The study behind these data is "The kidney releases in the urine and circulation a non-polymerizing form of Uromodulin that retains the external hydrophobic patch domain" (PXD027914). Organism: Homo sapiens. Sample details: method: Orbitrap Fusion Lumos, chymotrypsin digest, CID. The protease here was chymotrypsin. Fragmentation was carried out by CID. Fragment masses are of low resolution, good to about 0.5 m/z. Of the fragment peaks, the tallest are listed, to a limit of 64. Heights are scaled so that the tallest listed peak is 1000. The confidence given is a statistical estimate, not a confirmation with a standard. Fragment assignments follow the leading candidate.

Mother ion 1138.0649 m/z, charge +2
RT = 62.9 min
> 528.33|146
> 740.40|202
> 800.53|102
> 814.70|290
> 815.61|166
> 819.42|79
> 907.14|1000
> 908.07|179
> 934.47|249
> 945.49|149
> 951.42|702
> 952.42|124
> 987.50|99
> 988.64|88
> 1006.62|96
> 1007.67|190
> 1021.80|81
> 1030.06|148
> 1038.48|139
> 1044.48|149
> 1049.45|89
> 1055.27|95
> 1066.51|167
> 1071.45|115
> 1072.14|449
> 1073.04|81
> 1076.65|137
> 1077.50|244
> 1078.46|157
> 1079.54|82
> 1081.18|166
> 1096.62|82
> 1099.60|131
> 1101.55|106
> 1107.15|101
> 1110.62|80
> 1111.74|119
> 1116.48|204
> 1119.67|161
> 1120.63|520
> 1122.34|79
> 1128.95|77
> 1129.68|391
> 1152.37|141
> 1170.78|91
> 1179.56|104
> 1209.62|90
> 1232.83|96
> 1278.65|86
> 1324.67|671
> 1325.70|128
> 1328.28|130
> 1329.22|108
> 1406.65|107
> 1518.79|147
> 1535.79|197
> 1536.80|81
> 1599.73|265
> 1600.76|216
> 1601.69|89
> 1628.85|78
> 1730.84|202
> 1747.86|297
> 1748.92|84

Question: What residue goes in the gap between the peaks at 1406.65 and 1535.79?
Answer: Gap 129.14: glutamate (E), residue mass 129.04.

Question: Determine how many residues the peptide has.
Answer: 21 residues in total.

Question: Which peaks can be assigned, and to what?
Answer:
- 951.42: y8
- 1066.51: y9 +D
- 1179.56: y10 +L
- 1278.65: y11 +V
- 1406.65: y12 +K
- 1535.79: y13 +E
- 1747.86: y15 +PD
- 945.49: y17(2+) +AA
- 1038.48: y19(2+) +AD
- 528.33: b6
- 740.40: b8 +PD
- 1096.62: b11 +EKV
- 1209.62: b12 +L
- 1324.67: b13 +D
- 1007.67: b19(2+)
- 1072.14: b20(2+) +E
- 934.47: y8-17
- 1049.45: y9-17
- 1518.79: y13-17
- 1730.84: y15-17
- 1128.95: precursor-18(2+)
- 952.42: y8 isotope
- 1325.70: b13 isotope
- 1536.80: y13 isotope
- 1748.92: y15 isotope

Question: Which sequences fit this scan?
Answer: AKADAAPDEKVLDSGFREIEN
Match confidence: 0.99

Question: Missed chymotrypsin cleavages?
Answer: Yes, 2: after L12 and F16.

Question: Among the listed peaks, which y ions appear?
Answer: y8, y9, y10, y11, y12, y13, y15, y17 and y19.

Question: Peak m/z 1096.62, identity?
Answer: For m/z 1096.62, the assignment is b11: the first 11 residues (AKADAAPDEKV), charge 1+.